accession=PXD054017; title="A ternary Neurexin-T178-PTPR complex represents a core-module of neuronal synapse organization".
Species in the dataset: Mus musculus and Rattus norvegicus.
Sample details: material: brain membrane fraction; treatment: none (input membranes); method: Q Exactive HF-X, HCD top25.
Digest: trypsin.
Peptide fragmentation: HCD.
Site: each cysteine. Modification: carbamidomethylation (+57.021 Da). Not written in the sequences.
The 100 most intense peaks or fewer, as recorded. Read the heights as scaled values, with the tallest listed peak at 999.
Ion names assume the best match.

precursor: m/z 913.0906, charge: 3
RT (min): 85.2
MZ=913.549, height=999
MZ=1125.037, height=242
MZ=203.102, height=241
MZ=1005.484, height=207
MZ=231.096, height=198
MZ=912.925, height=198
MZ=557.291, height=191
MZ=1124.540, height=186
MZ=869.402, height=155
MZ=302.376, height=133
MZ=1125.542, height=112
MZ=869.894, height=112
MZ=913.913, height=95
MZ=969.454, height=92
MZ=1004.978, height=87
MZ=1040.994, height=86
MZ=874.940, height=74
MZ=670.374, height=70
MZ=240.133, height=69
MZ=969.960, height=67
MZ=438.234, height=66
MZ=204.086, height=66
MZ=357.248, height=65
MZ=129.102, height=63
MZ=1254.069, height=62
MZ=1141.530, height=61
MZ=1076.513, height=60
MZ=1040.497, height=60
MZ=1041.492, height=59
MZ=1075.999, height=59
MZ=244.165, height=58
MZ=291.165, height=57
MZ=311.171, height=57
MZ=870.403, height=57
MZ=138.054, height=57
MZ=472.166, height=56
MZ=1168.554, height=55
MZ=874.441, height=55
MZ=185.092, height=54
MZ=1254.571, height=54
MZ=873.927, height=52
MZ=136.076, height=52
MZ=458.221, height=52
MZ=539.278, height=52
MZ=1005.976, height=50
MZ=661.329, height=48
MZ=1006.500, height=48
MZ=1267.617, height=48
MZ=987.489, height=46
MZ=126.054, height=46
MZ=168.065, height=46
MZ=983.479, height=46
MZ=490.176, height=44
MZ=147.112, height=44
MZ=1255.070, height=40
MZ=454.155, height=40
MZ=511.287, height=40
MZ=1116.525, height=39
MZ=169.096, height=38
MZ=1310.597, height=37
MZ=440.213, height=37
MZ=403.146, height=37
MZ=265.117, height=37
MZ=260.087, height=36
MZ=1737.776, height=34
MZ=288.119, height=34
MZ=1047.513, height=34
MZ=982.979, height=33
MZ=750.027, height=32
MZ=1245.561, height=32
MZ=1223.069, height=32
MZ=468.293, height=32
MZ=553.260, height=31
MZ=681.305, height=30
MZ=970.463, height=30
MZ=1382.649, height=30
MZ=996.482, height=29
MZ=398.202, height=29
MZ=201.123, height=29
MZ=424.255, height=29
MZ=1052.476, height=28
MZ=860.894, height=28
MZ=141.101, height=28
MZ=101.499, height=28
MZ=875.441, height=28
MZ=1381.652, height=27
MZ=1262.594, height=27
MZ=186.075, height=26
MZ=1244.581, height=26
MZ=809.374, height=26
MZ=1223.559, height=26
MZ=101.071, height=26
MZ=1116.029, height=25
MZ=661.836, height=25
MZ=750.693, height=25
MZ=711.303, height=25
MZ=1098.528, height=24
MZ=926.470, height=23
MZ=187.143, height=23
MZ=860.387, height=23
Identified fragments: no ion series assigned
Best candidate: no confident match
Neutral mass: 2736.250 Da